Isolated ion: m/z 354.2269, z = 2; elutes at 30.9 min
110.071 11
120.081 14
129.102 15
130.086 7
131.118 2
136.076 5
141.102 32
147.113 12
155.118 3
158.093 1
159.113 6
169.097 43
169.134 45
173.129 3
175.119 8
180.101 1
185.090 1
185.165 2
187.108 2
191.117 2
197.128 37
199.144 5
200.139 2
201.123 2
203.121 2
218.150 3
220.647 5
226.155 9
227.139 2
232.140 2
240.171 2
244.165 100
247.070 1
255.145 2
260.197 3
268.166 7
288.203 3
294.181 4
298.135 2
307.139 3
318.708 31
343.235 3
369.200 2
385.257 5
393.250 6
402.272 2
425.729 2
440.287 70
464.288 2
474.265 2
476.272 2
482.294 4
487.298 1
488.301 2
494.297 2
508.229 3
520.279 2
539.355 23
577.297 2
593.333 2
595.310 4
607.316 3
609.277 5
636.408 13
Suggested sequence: APVPVPK
Confidence: high, 99%
Modifications: none
Calculated mass: 706.4378 Da
Share of listed intensity explained: 77%
Bond coverage: 6 of 6
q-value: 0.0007
Fragment matches:
129.102 → y1-H2O
130.086 → y1-NH3
141.102 → a2
147.113 → y1
169.097 → b2
169.134 → int(PV-CO)
197.128 → int(PV)
220.647 → y4^2+
226.155 → y2-H2O
227.139 → y2-NH3
240.171 → a3
244.165 → y2
268.166 → b3
294.181 → int(PVP)
318.708 → y6^2+
343.235 → y3
393.250 → int(PVPV)
440.287 → y4
464.288 → b5
539.355 → y5
636.408 → y6

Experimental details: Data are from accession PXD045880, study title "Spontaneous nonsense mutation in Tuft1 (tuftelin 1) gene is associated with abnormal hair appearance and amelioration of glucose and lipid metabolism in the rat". The sample under study is from Rattus norvegicus. Liver powder solubilised in 1% SDS, reduced with TCEP, alkylated with MMTS, SP4 cleanup, Lys-C/trypsin digestion, C18 desalting; 50 cm C18 nanoLC, 120 min gradient, Orbitrap Exploris 480 DDA with FAIMS (-40/-60 V). Recorded for this sample: strain: BXH6 recombinant inbred; material: liver; genotype: Tuft1 nonsense mutant. Cleaved with trypsin. Note that the data were acquired on Orbitrap Exploris 480 with HCD fragmentation.